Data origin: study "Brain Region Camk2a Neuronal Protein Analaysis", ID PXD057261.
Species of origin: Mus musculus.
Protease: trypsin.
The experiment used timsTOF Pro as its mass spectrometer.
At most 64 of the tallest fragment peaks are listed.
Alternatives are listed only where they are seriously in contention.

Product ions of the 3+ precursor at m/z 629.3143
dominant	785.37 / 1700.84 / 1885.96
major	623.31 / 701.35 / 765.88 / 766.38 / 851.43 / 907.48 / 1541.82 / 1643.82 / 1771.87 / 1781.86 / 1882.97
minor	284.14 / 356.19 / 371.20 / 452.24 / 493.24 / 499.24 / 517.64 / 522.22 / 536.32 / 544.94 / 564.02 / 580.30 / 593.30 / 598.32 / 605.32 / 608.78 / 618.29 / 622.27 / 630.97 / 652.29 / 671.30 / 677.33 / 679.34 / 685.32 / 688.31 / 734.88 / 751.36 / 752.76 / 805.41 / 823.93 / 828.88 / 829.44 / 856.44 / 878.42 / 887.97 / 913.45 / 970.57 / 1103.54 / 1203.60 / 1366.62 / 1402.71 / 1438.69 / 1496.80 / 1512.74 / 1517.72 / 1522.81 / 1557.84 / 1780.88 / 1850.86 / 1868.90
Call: NAGIEAQVW(+3.99)KPSFC(+57.02)FK 0.90
PTMs: oxidation to kynurenine on W9 and carbamidomethylation on C14 | Elemental formula: C86H128N22O24S | Monoisotopic mass: 1884.9193 Da | Cleavages seen: 9 of 15 | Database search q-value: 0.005 | From protein: Synaptopodin (Synpo, Q8CC35) | Organism: Mus musculus | Observed mass: 1884.921 Da | Residues whose order the peaks leave open: A6-V8, S12-K16
Fragment annotation: y14 = 1700.84, y6 = 785.37, b8-NH3 = 766.38, y15 = 1771.87, y11²⁺ = 701.35, y13 = 1643.82, y12²⁺ = 765.88, precursor-H2O³⁺ = 623.31, y8 = 1103.54, y12-H2O = 1512.74, y7 = 913.45, y9-NH3²⁺ = 593.30, y5 = 688.31, b4 = 356.19